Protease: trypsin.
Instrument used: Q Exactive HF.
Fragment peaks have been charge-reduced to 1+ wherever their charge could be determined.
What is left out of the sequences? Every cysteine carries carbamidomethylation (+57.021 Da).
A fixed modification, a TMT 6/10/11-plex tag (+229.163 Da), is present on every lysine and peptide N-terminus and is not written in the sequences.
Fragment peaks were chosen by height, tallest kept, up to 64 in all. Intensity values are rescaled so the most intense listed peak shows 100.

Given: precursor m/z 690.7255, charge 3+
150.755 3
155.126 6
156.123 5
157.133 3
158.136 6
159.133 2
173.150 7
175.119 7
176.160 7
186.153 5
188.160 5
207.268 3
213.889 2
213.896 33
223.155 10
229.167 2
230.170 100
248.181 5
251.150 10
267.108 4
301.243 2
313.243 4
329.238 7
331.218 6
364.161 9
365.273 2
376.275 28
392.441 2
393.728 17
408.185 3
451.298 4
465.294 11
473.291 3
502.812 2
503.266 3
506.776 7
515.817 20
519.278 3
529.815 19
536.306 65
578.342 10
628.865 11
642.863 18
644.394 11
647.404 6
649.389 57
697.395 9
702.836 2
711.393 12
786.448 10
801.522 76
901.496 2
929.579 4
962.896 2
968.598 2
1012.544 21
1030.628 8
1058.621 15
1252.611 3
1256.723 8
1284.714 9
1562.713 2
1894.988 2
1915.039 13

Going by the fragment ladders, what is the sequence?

Precursor neutral mass is 2069.155 Da (m/z 690.7255, charge state 3+).

y series | from C-terminus | start H2O + H+ (19.018):
y1 376.275: +357.257 = K(+229.16)
y2 536.306: +160.031 = C(+57.02)
y3 649.389: +113.083 = L/I
y4 786.448: +137.059 = H
y6 1012.544: +226.096 = a gap, perhaps E + P
What is left from the last y ion to MH+: 1057.62 = an unread stretch

b fragments, read from the N-terminus, starting with one proton (1.007):
b1 329.238: +328.231 = V with the terminal +229.16
b3 801.522: +472.284 = a gap, perhaps D + K(+229.16)
b4 929.579: +128.057 = Q
b5 1058.621: +129.042 = E
b7 1284.714: +226.093 = a gap, perhaps E + P

Putting the steps together: V(472.284 Da)QE(226.093 Da)HLCK. This is not a full sequence. Any L could be I.

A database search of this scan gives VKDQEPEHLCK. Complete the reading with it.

472.284: K[TMT6plex]D, 472.285 by calculation
226.093: PE, 226.095 by calculation
Calculated mass 2069.155 Da; observed 2069.155 Da.

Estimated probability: 0.99
Matched peaks:
376.28: y1 +K
536.31: y2 +C
649.39: y3 +L
786.45: y4 +H
393.73: y4^2
1012.54: y6 +PE
506.78: y6^2
329.24: b1 +V
801.52: b3 +KD
929.58: b4 +Q
465.29: b4^2
1058.62: b5 +E
529.82: b5^2
578.34: b6^2 +P
1284.71: b7 +E
642.86: b7^2
711.39: b8^2 +H
519.28: y2-NH3
1252.61: y8-NH3
301.24: a1
1030.63: a5
1256.72: a7
223.16: internal HL-CO
251.15: internal HL
267.11: internal EH
364.16: internal PEH
473.29: internal KD
230.17: cleaved tag